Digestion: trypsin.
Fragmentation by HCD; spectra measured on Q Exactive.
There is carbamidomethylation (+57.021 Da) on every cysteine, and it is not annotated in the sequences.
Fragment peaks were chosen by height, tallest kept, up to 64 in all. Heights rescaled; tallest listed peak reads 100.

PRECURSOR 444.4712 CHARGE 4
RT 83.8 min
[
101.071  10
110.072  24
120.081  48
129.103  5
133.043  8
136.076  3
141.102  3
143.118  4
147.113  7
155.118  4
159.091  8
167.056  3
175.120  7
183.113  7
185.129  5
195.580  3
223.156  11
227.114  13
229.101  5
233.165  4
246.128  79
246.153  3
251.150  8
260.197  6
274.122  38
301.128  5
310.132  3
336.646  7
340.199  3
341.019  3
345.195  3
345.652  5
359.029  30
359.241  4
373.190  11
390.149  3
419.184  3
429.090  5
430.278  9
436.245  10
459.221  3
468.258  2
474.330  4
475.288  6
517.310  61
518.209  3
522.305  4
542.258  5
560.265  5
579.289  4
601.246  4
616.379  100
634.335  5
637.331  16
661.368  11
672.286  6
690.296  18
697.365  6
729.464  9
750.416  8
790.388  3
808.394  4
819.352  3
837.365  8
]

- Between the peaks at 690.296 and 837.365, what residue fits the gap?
  Gap 147.069: phenylalanine (F), residue mass 147.068.

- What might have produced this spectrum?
  1. HHDAGTAFIQTQQLHA	99%

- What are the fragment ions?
  120.081 is imm F; 110.072 is imm H; 690.296 is b7+; 227.114 is y2+; 101.071 is imm Q; 837.365 is b8+; 336.646 is b7-H2O++; 697.365 is y6+; 672.286 is b7-H2O+; 345.652 is b7++; 301.128 is b6-H2O++; 601.246 is b6-H2O+; 579.289 is y5-NH3+; 808.394 is y7-NH3+; 340.199 is y3+; 819.352 is b8-H2O+; 390.149 is b3+; 419.184 is b8++; 310.132 is b6++; 518.209 is b5+; 195.580 is b3++; 468.258 is y4+

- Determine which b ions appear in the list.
  b3, b5, b6, b7 and b8.

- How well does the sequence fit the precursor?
  The error is +0.6 ppm, given a calculated m/z of 444.4709.

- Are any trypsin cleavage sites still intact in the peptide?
  Missed cleavages: none.

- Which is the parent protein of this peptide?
  Pyruvate kinase PKM (PKM, P00548, Gallus gallus), residues 4 to 19; the same sequence is also encoded elsewhere (other genes: 1).